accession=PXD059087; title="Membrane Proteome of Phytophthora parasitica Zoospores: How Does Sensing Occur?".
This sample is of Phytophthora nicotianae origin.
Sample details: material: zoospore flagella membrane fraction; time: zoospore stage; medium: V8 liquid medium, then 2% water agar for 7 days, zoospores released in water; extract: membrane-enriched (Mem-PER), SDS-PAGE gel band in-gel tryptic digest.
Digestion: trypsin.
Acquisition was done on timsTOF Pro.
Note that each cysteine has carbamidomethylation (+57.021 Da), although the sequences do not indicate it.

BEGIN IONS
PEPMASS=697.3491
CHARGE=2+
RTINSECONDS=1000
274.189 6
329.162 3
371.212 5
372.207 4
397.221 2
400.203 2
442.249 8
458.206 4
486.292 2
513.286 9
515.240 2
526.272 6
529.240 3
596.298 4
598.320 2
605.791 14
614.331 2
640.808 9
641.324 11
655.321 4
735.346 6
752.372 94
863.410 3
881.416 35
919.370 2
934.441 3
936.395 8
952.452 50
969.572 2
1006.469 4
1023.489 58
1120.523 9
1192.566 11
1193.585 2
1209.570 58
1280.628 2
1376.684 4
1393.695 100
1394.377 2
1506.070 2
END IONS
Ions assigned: y2 = 274.189, int(AWA) = 329.162, b3 = 371.212, int(AWAA) = 400.203, b4 = 442.249, int(WAAE) = 458.206, b5 = 513.286, y4 = 526.272, y11++ = 640.808, y5 = 655.321, y6-NH3 = 735.346, y6 = 752.372, y7-H2O = 863.410, y7 = 881.416, y8-H2O = 934.441, y8 = 952.452, y9-NH3 = 1006.469, y9 = 1023.489, b10 = 1120.523, y10 = 1209.570, precursor = 1393.695
Candidates, best first:
1) LAWAAEPEHDVR (confidence 99%)
Mods: none
Precursor mass error: +3.6 ppm
Bond coverage: 9 of 11
Observed mass: 1392.684 Da